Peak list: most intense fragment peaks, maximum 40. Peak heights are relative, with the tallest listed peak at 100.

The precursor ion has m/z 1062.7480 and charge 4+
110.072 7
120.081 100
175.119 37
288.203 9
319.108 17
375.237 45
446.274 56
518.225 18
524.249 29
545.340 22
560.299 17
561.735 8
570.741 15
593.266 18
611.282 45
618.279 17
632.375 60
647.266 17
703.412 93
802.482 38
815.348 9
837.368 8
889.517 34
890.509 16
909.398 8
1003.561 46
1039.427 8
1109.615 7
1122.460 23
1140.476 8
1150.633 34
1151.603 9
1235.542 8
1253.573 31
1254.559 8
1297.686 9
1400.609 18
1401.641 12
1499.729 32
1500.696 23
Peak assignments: {"175.119": "y1", "288.203": "y2", "375.237": "y3", "446.274": "y4", "545.340": "y5", "632.375": "y6", "703.412": "y7", "802.482": "y8", "889.517": "y9", "1003.561": "y10", "1150.633": "y11", "1297.686": "y12", "524.249": "b5", "611.282": "b6", "837.368": "b8", "1039.427": "b10", "1140.476": "b11", "570.741": "b11++", "1253.573": "b12", "1400.609": "b13", "1499.729": "b14", "909.398": "b17++", "593.266": "b6-H2O", "1122.460": "b11-H2O", "561.735": "b11-H2O++", "1235.542": "b12-H2O", "618.279": "b12-H2O++", "319.108": "internal GNM[+15.9949]", "518.225": "internal PFSAD", "647.266": "internal PFSADE", "110.072": "H immonium", "120.081": "F immonium"}
Likeliest peptide: HGDTISPESDTLFVGNM[+15.9949]PFSADESVVSDFFNSVASVASLR
How sure: near certain
Theoretical neutral mass: 4246.9641 Da; Precursor error: -0.3 ppm; Share of listed intensity explained: 90%; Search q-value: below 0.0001; Source protein: Nuclear localization sequence binding protein (NCU03092, Q7SCZ4); Taxon: Neurospora crassa

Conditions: The sample was sourced from Neurospora crassa. The sample: strain: FGSC 2489; genotype: wild type; medium: Vogel's salts, pre-grown on 2% sucrose; treatment: D-xylose; dose: 2 mM; time: 2 minute. The digestion used trypsin. The instrument used was Q Exactive.